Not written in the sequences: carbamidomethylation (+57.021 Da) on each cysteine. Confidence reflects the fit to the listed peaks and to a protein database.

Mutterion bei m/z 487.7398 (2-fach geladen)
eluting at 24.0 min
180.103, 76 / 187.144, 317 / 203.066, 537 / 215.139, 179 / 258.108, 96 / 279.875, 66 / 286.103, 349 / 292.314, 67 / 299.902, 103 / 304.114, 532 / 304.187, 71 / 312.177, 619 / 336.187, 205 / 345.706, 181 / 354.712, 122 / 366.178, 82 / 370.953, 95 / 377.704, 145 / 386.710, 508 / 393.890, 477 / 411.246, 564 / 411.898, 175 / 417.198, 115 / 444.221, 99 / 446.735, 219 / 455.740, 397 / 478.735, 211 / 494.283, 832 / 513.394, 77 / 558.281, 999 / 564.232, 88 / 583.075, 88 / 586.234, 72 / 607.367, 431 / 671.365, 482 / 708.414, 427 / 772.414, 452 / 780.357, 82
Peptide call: SDTLM[Oxidation]VHR
P(correct): 0.99
Also possible: none found
Formula: C39H67N13O14S | Calculated monoisotopic mass: 973.4651 Da | Matched intensity: 82% | Backbone bonds with an ion: 6 of 7 | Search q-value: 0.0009 | Protein's organism: Chaetomium thermophilum | Termini: one end was not made by the enzyme | Residues the ladder does not order: H7-R8
Ion assignments:
180.103, 76 "?" / 187.144, 317 "int TL-CO" / 203.066, 537 "b2" / 215.139, 179 "int TL" / 258.108, 96 "?" / 279.875, 66 "?" / 286.103, 349 "b3-H2O" / 292.314, 67 "?" / 299.902, 103 "?" / 304.114, 532 "b3" / 304.187, 71 "y5-CH4SO^2" / 312.177, 619 "y2" / 336.187, 205 "y5^2" / 345.706, 181 "?" / 354.712, 122 "y6-CH4SO^2" / 366.178, 82 "?" / 370.953, 95 "?" / 377.704, 145 "y6-H2O^2" / 386.710, 508 "y6^2" / 393.890, 477 "?" / 411.246, 564 "y3" / 411.898, 175 "?" / 417.198, 115 "b4" / 444.221, 99 "y7^2" / 446.735, 219 "?" / 455.740, 397 "precursor-CH4SO^2" / 478.735, 211 "precursor-H2O^2" / 494.283, 832 "y4-CH4SO" / 513.394, 77 "?" / 558.281, 999 "y4" / 564.232, 88 "b5" / 583.075, 88 "?" / 586.234, 72 "?" / 607.367, 431 "y5-CH4SO" / 671.365, 482 "y5" / 708.414, 427 "y6-CH4SO" / 772.414, 452 "y6" / 780.357, 82 "?"

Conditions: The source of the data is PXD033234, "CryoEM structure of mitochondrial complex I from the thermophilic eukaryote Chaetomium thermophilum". The sample was sourced from Thermochaetoides thermophila. Recorded for this sample: material: purified mitochondrial complex I. Digestion protease: trypsin. Acquisition: HCD on Orbitrap Fusion Lumos.